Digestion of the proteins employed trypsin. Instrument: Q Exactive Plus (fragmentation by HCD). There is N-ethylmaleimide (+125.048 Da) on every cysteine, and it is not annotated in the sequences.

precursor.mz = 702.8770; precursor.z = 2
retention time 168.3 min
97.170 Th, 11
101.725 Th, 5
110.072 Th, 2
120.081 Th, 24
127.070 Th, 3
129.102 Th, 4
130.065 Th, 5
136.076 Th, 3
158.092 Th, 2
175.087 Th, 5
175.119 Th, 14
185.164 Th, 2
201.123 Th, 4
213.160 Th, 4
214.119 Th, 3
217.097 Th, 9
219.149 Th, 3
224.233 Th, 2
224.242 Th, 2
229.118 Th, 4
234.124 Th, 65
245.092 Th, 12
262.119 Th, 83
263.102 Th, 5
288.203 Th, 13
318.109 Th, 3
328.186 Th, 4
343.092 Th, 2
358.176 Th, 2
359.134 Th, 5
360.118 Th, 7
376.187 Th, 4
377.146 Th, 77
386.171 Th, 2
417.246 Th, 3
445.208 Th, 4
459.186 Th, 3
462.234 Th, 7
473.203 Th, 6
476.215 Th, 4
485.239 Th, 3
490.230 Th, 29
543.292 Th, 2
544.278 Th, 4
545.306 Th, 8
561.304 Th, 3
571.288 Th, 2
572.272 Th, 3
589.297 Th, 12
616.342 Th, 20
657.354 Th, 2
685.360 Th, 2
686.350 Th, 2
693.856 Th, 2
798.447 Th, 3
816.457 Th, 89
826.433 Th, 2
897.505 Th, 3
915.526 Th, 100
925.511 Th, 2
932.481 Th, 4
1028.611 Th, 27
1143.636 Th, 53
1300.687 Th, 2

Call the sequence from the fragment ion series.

The precursor at m/z 702.8770, charge 2+, has a neutral mass of 1403.739 Da.

Here is the y series, read from the C-terminus and starting from water plus a proton (19.018):
y1 175.119: +156.101 = R
y2 288.203: +113.084 = L/I
y3 417.246: +129.043 = E
y4 545.306: +128.060 = Q
y5 616.342: +71.036 = A
y7 816.457: +200.115 = a gap (could be L/I + S, or T + V, in either order)
y8 915.526: +99.069 = V
y9 1028.611: +113.085 = L/I
y10 1143.636: +115.025 = D
MH+ - last y ion: 261.11 = a gap (could be F + N, in either order)

The b series is read from the N-terminus and starts from a proton (1.007):
b2 262.119: +261.112 = a gap (could be F + N, in either order)
b3 377.146: +115.027 = D
b4 490.230: +113.084 = L/I
b5 589.297: +99.067 = V

From these steps alone: <gap 261.112>DLV<gap 200.115>AQELR. Any L could be I.

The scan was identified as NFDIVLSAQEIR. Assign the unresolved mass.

NF weighs 261.111, for the gap of 261.112.
LS weighs 200.116, for the gap of 200.115.
Total: 1403.741 Da calculated, 1403.739 Da from the precursor.

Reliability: confident, 99%
Assignments: 175.119: y1, 288.203: y2, 417.246: y3, 545.306: y4, 616.342: y5, 816.457: y7, 915.526: y8, 1028.611: y9, 1143.636: y10, 262.119: b2, 377.146: b3, 490.230: b4, 589.297: b5, 158.092: y1-NH3, 686.350: y6-NH3, 798.447: y7-H2O, 245.092: b2-NH3, 359.134: b3-H2O, 360.118: b3-NH3, 473.203: b4-NH3, 571.288: b5-H2O, 572.272: b5-NH3, 685.360: b6-NH3, 234.124: a2, 462.234: a4, 561.304: a5, 185.164: IV-CO internal, 201.123: LS internal, 213.160: IV internal, 229.118: DI internal, 263.102: FD internal, 328.186: DIV internal, 376.187: FDI internal, 120.081: immonium F